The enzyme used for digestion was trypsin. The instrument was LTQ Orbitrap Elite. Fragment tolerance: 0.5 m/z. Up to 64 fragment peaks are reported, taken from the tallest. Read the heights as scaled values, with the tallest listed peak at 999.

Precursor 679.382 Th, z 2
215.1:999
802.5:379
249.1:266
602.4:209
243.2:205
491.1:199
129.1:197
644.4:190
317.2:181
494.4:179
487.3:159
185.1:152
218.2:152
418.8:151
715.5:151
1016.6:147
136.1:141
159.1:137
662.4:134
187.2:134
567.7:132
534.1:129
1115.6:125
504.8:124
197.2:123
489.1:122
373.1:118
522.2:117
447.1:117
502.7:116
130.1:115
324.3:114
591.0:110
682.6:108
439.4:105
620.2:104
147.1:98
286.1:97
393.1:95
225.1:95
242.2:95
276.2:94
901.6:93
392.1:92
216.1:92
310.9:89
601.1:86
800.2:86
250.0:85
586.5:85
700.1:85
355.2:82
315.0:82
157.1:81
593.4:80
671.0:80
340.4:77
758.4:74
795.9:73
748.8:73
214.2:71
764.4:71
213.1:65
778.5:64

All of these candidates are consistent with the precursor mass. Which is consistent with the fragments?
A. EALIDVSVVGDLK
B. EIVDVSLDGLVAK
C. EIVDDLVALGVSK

B, EIVDVSLDGLVAK.

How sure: confident, 99%
Explained peaks: y1-H2O 129.1 | y1 147.1 | a2 215.1 | y2 218.2 | b2-H2O 225.1 | b2 243.2 | y3 317.2 | b3-H2O 324.3 | y5 487.3 | y6 602.4 | y7 715.5 | y8 802.5 | y9 901.6 | y10 1016.6 | y11 1115.6